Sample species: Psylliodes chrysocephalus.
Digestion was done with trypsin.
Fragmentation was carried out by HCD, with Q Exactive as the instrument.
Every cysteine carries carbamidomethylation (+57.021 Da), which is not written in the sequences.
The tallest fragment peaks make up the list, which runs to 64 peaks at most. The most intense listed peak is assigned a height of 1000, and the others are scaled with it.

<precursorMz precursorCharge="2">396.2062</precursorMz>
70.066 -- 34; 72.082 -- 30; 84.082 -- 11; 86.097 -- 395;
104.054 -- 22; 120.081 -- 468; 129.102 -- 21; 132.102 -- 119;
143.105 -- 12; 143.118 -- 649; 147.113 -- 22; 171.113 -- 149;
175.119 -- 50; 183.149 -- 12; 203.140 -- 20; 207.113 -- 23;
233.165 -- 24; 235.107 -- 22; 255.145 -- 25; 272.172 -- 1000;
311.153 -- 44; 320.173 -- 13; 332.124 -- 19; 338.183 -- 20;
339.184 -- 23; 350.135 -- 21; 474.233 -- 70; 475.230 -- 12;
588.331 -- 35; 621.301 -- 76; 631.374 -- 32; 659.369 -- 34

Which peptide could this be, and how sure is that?
GLFSDPR (90%)

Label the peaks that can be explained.
imm. P = 70.066 | imm. L/I = 86.097 | imm. F = 120.081 | a2 = 143.118 | b2 = 171.113 | y1 = 175.119 | int. FS-CO = 207.113 | int. FS = 235.107 | y2-NH3 = 255.145 | y2 = 272.172 | y5++ = 311.153 | int. FSD-H2O = 332.124 | int. FSD = 350.135 | y4 = 474.233 | y5 = 621.301